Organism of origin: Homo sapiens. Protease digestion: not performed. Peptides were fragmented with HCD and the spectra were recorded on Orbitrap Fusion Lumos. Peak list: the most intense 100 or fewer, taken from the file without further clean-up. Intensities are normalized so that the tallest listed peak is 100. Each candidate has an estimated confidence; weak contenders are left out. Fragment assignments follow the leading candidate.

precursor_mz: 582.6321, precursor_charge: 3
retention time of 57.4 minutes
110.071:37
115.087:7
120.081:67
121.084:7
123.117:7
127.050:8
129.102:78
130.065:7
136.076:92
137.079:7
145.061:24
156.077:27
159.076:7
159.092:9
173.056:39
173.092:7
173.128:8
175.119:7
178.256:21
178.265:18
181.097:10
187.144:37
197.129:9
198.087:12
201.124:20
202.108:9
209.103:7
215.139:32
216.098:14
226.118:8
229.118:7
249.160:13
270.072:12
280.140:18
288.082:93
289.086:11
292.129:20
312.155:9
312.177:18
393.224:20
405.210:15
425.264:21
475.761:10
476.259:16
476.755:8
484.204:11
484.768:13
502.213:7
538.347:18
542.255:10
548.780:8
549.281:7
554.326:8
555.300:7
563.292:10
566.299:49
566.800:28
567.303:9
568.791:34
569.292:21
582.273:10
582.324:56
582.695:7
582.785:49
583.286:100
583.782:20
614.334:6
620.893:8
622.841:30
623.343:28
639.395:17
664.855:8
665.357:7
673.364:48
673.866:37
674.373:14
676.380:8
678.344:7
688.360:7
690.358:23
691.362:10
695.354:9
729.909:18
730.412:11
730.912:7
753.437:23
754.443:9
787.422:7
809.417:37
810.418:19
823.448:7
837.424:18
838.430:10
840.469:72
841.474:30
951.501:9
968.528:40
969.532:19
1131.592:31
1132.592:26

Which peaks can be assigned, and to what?
mz,ion
110.071,Imm-H
136.076,Imm-Y
137.079,Imm-Y M+1
145.061,a_2
156.077,y_1
173.056,b_2
187.144,LT-CO internal
197.129,LT-H2O internal
198.087,QS-H2O internal
201.124,DL-CO internal
215.139,LT internal
216.098,QS internal
229.118,DL internal
270.072,b_3-H2O
288.082,b_3
289.086,b_3 M+1
292.129,YQ internal
312.177,y_2
425.264,y_3
475.761,y_8-H2O^2+
476.259,y_8-NH3^2+
484.204,b_5-H2O
484.768,y_8^2+
502.213,b_5
538.347,y_4
566.299,y_9^2+
566.800,y_9^2+ M+1
567.303,y_9^2+ M+2
614.334,y_10-NH3^2+
622.841,y_10^2+
623.343,y_10^2+ M+1
639.395,y_5
664.855,y_11-NH3^2+
665.357,y_11-NH3^2+ M+1
673.364,y_11^2+
673.866,y_11^2+ M+1
674.373,y_11^2+ M+2
729.909,y_12^2+
730.412,y_12^2+ M+1
730.912,y_12^2+ M+2
753.437,y_6
754.443,y_6 M+1
787.422,y_13^2+
823.448,y_7-NH3
840.469,y_7
841.474,y_7 M+1
951.501,y_8-NH3
968.528,y_8
969.532,y_8 M+1
1131.592,y_9
1132.592,y_9 M+1

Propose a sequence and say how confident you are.
#1 DGDLTLYQSNTILRH	0.99

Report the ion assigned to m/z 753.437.
The ion y_6 accounts for m/z 753.437: the last 6 residues (NTILRH), charge 1+.

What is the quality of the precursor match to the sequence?
Theoretical m/z = 582.6321, thus error = 0.0 ppm.

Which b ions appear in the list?
b2, b3 and b5.